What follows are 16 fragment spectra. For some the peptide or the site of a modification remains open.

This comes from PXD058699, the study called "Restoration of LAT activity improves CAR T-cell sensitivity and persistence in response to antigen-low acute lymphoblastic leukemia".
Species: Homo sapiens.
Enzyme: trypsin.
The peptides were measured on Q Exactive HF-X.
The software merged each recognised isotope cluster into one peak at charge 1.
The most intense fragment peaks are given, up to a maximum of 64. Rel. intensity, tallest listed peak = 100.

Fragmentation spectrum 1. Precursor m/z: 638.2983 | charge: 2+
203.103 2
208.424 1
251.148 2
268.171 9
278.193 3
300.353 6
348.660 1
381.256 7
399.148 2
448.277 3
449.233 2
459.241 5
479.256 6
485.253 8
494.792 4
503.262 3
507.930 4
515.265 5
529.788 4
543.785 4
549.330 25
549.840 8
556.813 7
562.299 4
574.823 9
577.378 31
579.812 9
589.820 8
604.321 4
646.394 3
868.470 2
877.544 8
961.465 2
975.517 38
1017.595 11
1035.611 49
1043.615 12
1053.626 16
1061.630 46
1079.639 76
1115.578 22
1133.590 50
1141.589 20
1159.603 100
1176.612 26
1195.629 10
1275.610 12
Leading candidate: TTS[+79.9663]R[+6.0201]S[+79.9663]PVLSR[+6.0201], probability 65%; T[+79.9663]TSR[+6.0201]S[+79.9663]PVLSR[+6.0201], probability 10%; TT[+79.9663]SR[+6.0201]S[+79.9663]PVLSR[+6.0201], probability 10%; something else, probability 15%
Source protein: Mitogen-activated protein kinase kinase kinase kinase 4 (MAP4K4, O95819) | Residues: 627-636 | Observed mass: 1274.582 Da
Fragment ions, assuming the first: y2 268.171, y3 381.256, y5 577.378, b2 203.103, y2-NH3 251.148, y6-H3PO4 646.394, y8-H3PO4 975.517

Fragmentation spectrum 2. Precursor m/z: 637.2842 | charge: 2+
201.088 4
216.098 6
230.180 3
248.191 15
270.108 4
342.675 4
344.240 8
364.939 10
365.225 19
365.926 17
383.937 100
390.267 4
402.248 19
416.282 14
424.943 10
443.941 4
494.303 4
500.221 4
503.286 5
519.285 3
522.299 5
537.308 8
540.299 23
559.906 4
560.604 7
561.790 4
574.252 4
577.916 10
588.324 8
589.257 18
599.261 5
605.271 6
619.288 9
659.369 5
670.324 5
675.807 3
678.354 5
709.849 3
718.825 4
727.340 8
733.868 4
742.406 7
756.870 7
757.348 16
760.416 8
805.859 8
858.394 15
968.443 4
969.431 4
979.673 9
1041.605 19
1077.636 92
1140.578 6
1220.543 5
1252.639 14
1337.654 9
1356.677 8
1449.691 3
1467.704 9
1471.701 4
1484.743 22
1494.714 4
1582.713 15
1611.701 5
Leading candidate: EASQTSSS[+79.9663]PAPK[+4.0251], probability 65%; EASQTSS[+79.9663]SPAPK[+4.0251], probability 20%; EASQTS[+79.9663]SSPAPK[+4.0251], probability 5%
Source protein: G1/S-specific cyclin-D3 (CCND3, P30281) | Residues: 257-268 | Observed mass: 1272.554 Da
Fragment ions, assuming the first: y2 248.191, y4 416.282, y7 757.348, y8 858.394, b2 201.088, y2-H2O 230.180, y7-H3PO4 659.369, y8-H3PO4 760.416, y9-H2O 968.443, y9-NH3 969.431, b3-H2O 270.108

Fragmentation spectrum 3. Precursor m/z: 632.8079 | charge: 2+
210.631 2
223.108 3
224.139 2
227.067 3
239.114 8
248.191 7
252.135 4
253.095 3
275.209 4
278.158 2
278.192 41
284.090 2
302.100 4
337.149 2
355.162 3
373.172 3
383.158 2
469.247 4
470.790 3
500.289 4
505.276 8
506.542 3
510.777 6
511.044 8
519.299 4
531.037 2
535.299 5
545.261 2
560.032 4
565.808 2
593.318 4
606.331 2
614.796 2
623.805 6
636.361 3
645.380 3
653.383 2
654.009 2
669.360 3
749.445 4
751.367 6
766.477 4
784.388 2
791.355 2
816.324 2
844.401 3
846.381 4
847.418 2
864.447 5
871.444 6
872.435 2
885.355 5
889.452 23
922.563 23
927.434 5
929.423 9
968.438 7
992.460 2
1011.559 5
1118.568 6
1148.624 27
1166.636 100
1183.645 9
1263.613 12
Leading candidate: EDGVLGSR[+6.0201]S[+79.9663]PR[+6.0201], probability 95%
Intensity explained: 30% | Source protein: Protein FAM193A (FAM193A, P78312) | Residues: 375-385 | Observed mass: 1263.601 Da
Fragment ions: y2 278.192, y6 751.367, y7 864.447, y9++ 510.777, b3 302.100, y6-H3PO4 653.383, y7-H3PO4 766.477, y7-NH3 847.418, y9-H3PO4 922.563, y10-H3PO4++ 519.299, b2-H2O 227.067, b3-H2O 284.090, b4-H2O 383.158, b9-H3PO4 889.452, prec-H2O++ 623.805

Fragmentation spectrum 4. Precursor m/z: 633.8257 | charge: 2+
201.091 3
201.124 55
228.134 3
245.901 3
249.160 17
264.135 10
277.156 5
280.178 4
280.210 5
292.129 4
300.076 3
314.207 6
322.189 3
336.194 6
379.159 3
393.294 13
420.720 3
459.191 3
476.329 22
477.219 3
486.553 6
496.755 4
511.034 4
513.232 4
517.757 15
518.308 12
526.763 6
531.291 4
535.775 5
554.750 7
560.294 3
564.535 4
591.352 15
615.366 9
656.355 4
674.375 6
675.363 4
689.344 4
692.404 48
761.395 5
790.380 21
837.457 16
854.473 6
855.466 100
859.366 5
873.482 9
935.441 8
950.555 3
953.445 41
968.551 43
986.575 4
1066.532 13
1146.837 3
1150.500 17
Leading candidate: SLIYTDT[+79.9663]LVR[+6.0201], probability 99%
Intensity explained: 66% | Source protein: Isoform 2 of NHS-like protein 1 (NHSL1, Q5SYE7-2) | Residues: 190-199 | Observed mass: 1265.637 Da
Fragment ions: y2 280.210, y3 393.294, y5 689.344, y6 790.380, y7 953.445, y7++ 477.219, y8 1066.532, b2 201.124, b3 314.207, y4-H3PO4 476.329, y5-H3PO4 591.352, y6-H3PO4 692.404, y7-H3PO4 855.466, y7-H2O 935.441, y8-H3PO4 968.551, int IY-CO 249.160, int IY 277.156

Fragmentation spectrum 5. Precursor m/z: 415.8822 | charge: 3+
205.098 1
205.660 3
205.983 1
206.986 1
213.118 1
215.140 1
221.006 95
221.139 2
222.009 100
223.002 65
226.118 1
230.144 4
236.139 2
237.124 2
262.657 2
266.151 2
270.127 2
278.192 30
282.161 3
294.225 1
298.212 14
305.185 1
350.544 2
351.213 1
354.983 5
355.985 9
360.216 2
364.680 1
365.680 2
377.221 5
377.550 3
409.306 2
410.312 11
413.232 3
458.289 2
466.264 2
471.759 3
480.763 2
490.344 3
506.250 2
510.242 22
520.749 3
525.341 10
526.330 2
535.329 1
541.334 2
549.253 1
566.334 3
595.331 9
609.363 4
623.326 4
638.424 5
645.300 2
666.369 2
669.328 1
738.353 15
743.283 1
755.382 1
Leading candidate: S[+79.9663]YR[+6.0201]DLDK[+4.0251]PR[+6.0201], probability 99%
Intensity explained: 21% | Source protein: Pre-mRNA-splicing factor 38A (PRPF38A, Q8NAV1) | Residues: 216-224 | Observed mass: 1244.625 Da
Fragment ions: y2 278.192, y3 410.312, y3++ 205.660, y4 525.341, y5 638.424, y7++ 458.289, y8+++ 360.216, b4-H3PO4 510.242, b5-H3PO4 623.326, b6-H3PO4 738.353

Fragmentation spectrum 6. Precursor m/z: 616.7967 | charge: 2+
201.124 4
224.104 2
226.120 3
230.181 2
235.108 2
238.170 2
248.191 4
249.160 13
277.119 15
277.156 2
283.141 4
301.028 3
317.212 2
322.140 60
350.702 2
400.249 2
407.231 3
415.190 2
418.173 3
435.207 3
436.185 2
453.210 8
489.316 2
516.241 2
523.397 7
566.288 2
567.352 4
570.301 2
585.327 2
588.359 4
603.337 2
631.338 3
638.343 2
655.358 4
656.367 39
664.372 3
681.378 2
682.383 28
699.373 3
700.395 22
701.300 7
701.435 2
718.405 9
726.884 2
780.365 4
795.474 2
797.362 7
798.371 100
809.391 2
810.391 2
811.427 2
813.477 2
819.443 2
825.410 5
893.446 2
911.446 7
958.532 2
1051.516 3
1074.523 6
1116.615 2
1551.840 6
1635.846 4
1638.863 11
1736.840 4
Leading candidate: SAYLPGQTS[+79.9663]PK[+4.0251], probability 99%
Intensity explained: 51% | Source protein: BTB/POZ domain-containing protein 7 (BTBD7, Q9P203) | Residues: 990-1000 | Observed mass: 1231.579 Da
Fragment ions: y2 248.191, y3 415.190, y4 516.241, y7 798.371, y8 911.446, y9 1074.523, b3 322.140, y2-H2O 230.181, y3-H3PO4 317.212, y6-H3PO4 603.337, y7-H3PO4 700.395, y7-H2O 780.365, y7-H3PO4++ 350.702, y8-H3PO4 813.477, y8-H2O 893.446, int AY 235.108, int YL-CO 249.160, int YL 277.156, int PGQ 283.141

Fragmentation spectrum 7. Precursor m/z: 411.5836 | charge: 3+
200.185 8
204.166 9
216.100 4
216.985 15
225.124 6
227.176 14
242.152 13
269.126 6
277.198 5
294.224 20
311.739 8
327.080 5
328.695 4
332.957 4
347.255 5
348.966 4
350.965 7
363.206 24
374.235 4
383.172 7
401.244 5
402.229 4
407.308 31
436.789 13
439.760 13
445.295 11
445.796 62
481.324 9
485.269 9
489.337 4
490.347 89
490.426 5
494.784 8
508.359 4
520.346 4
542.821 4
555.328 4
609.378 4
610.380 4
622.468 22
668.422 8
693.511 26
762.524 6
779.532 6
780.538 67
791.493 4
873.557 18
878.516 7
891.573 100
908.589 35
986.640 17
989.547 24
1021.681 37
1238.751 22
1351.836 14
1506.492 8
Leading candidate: LLQSAK[+4.0251]T[+79.9663]ILR[+6.0201], probability 99%
Intensity explained: 47% | Source protein: Eukaryotic elongation factor 2 kinase (EEF2K, O00418) | Residues: 342-351 | Observed mass: 1231.729 Da
Fragment ions: y2 294.224, y3 407.308, y7 878.516, y7++ 439.760, b2 227.176, y2-NH3 277.198, y4-H3PO4 490.347, y5-H3PO4 622.468, y5-H3PO4++ 311.739, y6-H3PO4++ 347.255, y7-H3PO4 780.538, y8-H3PO4 908.589, y8-NH3 989.547, y8-H2O++ 494.784, y9-H3PO4 1021.681, int AK[+4.0251] 204.166, int QS 216.100, int LQ 242.152

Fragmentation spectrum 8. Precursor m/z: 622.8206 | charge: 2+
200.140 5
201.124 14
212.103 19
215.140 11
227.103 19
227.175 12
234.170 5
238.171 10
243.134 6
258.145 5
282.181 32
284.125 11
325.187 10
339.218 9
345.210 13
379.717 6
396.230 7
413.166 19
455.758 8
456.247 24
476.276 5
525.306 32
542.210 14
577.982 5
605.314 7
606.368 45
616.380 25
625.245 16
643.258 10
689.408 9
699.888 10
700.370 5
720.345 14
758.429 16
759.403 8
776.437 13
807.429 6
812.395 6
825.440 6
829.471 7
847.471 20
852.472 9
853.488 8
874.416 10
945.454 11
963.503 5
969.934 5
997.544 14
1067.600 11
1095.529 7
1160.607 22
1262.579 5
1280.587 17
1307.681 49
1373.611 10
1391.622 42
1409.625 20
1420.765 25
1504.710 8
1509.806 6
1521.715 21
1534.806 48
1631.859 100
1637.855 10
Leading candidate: LSVAST[+79.9663]PISQR[+6.0201], probability 95%; LSVAS[+79.9663]TPISQR[+6.0201], probability 5%
Intensity explained: 18% | Source protein: Nucleolar and spindle-associated protein 1 (NUSAP1, Q9BXS6) | Residues: 239-249 | Observed mass: 1243.627 Da
Fragment ions, assuming the first: y3 396.230, y5 606.368, y7 874.416, y8 945.454, b2 201.124, y6-H3PO4 689.408, y6-H3PO4++ 345.210, y7-H3PO4 776.437, y8-H3PO4 847.471, b3-H2O 282.181

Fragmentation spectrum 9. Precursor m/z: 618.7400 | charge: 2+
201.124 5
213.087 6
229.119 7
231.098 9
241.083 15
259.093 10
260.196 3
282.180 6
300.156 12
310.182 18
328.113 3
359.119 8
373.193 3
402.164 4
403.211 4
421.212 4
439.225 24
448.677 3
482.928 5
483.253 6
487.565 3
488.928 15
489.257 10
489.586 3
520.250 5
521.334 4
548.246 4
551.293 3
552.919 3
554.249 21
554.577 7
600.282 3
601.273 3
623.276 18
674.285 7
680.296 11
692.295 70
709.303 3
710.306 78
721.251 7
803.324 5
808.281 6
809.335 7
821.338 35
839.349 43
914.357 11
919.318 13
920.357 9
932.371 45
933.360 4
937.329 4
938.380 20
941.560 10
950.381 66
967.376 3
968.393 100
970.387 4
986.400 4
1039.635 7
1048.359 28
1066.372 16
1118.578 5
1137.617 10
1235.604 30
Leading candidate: AVEESS[+79.9663]DEER[+6.0201], probability 99%
Intensity explained: 48% | Source protein: HIRA-interacting protein 3 (HIRIP3, Q9BW71) | Residues: 138-147 | Observed mass: 1235.465 Da
Fragment ions: y2 310.182, y3 439.225, y4 554.249, y5 721.251, y6 808.281, y7 937.329, y8 1066.372, b3 300.156, y3-H2O 421.212, y5-H3PO4 623.276, y6-H3PO4 710.306, y7-H3PO4 839.349, y7-H2O 919.318, y8-H3PO4 968.393, y8-H2O 1048.359, int VE-CO 201.124, int VE 229.119, int EE-CO 231.098, int EE-H2O 241.083, int EE 259.093

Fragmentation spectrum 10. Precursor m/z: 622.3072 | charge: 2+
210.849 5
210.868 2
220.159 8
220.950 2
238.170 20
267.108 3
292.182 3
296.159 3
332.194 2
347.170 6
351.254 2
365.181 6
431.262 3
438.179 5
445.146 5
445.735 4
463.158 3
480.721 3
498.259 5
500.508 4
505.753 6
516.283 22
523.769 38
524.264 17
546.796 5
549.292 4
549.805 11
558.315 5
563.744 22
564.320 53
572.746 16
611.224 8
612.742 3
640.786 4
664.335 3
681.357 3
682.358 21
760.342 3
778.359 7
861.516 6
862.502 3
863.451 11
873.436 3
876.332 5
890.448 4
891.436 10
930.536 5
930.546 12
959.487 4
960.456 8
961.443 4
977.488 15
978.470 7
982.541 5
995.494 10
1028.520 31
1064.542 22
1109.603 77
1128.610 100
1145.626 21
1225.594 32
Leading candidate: QSS[+79.9663]SR[+6.0201]FNLSK[+4.0251], probability 80%; something else, probability 20%
Observed mass: 1242.600 Da
Fragment ions: y2 238.170, y3 351.254, y7 861.516, y7++ 431.262, y8 1028.520, y2-H2O 220.159, y8-H3PO4 930.536, y8-H2O++ 505.753, b7-NH3 876.332, b7-H2O++ 438.179, b9-H3PO4 995.494, b9-H3PO4++ 498.259

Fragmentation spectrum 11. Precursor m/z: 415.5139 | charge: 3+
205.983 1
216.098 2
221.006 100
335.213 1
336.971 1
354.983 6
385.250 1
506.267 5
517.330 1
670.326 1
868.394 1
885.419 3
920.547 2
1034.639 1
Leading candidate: not identified
Observed mass: 1243.520 Da

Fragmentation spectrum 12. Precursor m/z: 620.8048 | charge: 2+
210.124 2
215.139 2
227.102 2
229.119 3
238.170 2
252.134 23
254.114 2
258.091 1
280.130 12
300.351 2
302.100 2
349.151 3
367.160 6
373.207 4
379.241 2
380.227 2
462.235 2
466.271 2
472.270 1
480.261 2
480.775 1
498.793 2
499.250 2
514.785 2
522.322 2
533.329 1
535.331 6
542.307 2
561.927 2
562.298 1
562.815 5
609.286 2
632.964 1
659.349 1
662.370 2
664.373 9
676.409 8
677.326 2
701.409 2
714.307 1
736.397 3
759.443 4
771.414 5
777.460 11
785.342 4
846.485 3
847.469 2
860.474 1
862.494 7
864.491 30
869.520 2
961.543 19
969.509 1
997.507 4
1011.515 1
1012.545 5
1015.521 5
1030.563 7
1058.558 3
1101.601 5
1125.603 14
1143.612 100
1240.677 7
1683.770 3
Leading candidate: AGGPTT[+79.9663]PLSPTR[+6.0201], probability 60%; AGGPT[+79.9663]TPLSPTR[+6.0201], probability 5%; something else, probability 35%
Observed mass: 1239.595 Da
Fragment ions, assuming the first: y3 379.241, y4 466.271, y6 676.409, y7-H3PO4 759.443, y7-H3PO4++ 380.227

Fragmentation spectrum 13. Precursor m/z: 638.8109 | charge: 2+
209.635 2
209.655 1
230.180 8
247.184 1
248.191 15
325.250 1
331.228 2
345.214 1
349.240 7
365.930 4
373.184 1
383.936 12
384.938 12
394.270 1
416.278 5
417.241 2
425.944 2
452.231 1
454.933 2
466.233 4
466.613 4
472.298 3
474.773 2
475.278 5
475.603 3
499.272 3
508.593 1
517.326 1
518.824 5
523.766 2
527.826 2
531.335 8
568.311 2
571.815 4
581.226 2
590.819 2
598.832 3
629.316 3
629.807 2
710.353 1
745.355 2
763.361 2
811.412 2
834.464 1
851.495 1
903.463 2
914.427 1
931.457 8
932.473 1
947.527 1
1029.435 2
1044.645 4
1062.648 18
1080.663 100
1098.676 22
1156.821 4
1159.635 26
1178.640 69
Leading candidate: R[+6.0201]S[+79.9663]R[+6.0201]S[+79.9663]TTPAPK[+4.0251], probability 40%; R[+6.0201]S[+79.9663]R[+6.0201]ST[+79.9663]TPAPK[+4.0251], probability 20%; R[+6.0201]S[+79.9663]R[+6.0201]STT[+79.9663]PAPK[+4.0251], probability 10%; R[+6.0201]SR[+6.0201]S[+79.9663]T[+79.9663]TPAPK[+4.0251], probability 5%; something else, probability 25%
Observed mass: 1275.607 Da
Fragment ions, assuming the first: y2 248.191, y4 416.278, y5 517.326, b8 1029.435, y2-H2O 230.180, b3-H3PO4 394.270, b6-H3PO4 763.361, b8-H3PO4 931.457, b8-H3PO4++ 466.233, prec-H2O++ 629.807

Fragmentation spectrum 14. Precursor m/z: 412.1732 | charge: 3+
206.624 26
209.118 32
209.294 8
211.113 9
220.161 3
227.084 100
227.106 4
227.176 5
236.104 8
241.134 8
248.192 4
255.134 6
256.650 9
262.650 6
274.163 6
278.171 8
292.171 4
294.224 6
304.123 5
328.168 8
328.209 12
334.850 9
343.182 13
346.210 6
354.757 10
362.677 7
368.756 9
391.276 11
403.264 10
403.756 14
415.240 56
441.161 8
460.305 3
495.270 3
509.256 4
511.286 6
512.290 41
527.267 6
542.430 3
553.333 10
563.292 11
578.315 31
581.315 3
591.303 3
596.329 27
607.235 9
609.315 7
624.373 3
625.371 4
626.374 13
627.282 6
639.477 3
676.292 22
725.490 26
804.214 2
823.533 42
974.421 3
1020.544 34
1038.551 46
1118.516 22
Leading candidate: ER[+6.0201]S[+79.9663]PS[+79.9663]PSFR[+6.0201], probability 99%
Intensity explained: 17% | Source protein: Choline-phosphate cytidylyltransferase A (PCYT1A, P49585) | Residues: 327-335 | Observed mass: 1233.498 Da
Fragment ions: y2 328.209, y3 415.240, y4 512.290, y4++ 256.650, b2 292.171, y4-NH3 495.270, y5-H3PO4 581.315, b2-H2O 274.163, b3-H2O 441.161

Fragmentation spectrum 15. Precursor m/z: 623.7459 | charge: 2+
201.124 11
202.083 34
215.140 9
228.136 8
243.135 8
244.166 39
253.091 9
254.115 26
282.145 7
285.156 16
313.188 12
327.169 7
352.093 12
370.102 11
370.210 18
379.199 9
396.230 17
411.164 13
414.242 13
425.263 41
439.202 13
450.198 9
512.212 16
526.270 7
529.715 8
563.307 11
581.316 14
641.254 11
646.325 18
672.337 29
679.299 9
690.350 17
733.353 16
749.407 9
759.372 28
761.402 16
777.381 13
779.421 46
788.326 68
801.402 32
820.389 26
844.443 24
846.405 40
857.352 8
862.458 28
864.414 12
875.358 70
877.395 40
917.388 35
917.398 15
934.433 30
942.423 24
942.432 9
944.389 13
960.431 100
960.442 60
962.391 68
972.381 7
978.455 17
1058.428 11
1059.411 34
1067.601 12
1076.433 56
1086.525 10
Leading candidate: STT[+79.9663]PTSS[+79.9663]PFR[+6.0201], probability 40%; STT[+79.9663]PTS[+79.9663]SPFR[+6.0201], probability 10%; S[+79.9663]TTPTSS[+79.9663]PFR[+6.0201], probability 10%; something else, probability 40%
Observed mass: 1245.477 Da
Fragment ions, assuming the first: y3 425.263, y5 679.299, y7 877.395, y7++ 439.202, y8 1058.428, y8++ 529.715, b3 370.102, y5-H3PO4 581.316, y7-H3PO4 779.421, y8-H3PO4 960.431, b3-H2O 352.093

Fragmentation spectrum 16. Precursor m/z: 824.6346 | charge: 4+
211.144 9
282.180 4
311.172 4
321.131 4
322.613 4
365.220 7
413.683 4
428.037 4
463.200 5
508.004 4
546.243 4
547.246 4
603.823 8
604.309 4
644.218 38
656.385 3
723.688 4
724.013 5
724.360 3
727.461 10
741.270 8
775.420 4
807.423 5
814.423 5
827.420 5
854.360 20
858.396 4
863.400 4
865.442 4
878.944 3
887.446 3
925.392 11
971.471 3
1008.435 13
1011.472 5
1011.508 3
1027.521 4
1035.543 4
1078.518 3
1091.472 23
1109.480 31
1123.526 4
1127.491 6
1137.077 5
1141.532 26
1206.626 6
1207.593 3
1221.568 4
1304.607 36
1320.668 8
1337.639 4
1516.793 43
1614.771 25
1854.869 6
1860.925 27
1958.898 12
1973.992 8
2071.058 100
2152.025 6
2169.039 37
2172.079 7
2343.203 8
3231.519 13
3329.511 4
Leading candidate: HGGS[+79.9663]PQPLATTPLSQEPVNPS[+79.9663]PQ[+0.9840]LFM[+15.9949]FLK, probability 90%
Intensity explained: 71% | Source protein: Isoform 3 of Serine/arginine repetitive matrix protein 2 (SRRM2, Q9UQ35-3) | Residues: 278-306 | Observed mass: 3294.509 Da
Fragment ions: y10 1304.607, y13 1614.771, y16 1958.898, y18 2169.039, b6 644.218, b6++ 322.613, b7 741.270, b8 854.360, b9 925.392, b9++ 463.200, b11 1127.491, b13 1337.639, y10-H3PO4 1206.626, y10-H3PO4++ 603.823, y11-H3PO4 1320.668, y13-H3PO4 1516.793, y14-H2O++ 863.400, y15-H3PO4++ 887.446, y16-H3PO4 1860.925, y17-H3PO4 1973.992, y18-H3PO4 2071.058, y18-NH3 2152.025, y20-H3PO4++ 1137.077, b4-H3PO4 321.131, b6-H3PO4 546.243, b9-H3PO4 827.420, b10-H2O 1008.435, b11-H2O 1109.480, int PL 211.144, int PLA 282.180, int PVN 311.172